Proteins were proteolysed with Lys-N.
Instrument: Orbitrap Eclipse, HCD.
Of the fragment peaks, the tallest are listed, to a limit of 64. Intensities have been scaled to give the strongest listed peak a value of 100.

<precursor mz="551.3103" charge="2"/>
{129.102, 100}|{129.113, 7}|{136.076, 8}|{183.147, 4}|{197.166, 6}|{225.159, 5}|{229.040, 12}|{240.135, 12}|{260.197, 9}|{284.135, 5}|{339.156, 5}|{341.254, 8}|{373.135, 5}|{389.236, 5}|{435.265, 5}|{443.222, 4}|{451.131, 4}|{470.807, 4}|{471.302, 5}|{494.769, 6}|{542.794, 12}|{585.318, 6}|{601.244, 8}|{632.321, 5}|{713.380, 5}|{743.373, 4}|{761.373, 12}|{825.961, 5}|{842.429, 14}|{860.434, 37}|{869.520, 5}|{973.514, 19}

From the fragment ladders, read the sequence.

From precursor m/z 551.3103 and charge 2+, the neutral mass comes to 1100.606 Da.

y ions: C-terminus first, starting mass water plus a proton (19.018):
y2 260.197: +241.179 = a gap that could be K + L/I
y3 389.236: +129.039 = E
y5 632.321: +243.085 = a gap that could be D + Q, or E + N, or G + W
y6 761.373: +129.052 = E
y7 860.434: +99.061 = V
y8 973.514: +113.080 = L/I
How far from the last y ion to MH+? 128.10 = K

We read the b series from the N-terminus, starting from a proton (1.007):
b(n) 341.254: +340.247 = a stretch of undetermined residues
b(n) 585.318: +244.064 = a gap that could be D + E
b(n) 713.380: +128.062 = Q
b(n) 842.429: +129.049 = E
Last b ion to whole peptide (MH+, less water): 241.17 = a gap that could be K + L/I

From b 585.318, y 632.321 and the neutral mass: 115.02 = D

From these steps alone: KLVEDQE<241.179>. Each L may be isoleucine.

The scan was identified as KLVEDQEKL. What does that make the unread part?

- KL: calculated 241.179, observed 241.179
Peptide mass: 1100.608 Da (calculated).

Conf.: very high
Assigned peaks: b2-NH3 at 225.159 | y2 at 260.197 | b3 at 341.254 | EDQ internal at 373.135 | y3 at 389.236 | prec-NH3²⁺ at 542.794 | b5 at 585.318 | y5 at 632.321 | b6 at 713.380 | y6 at 761.373 | b7 at 842.429 | y7 at 860.434 | y8 at 973.514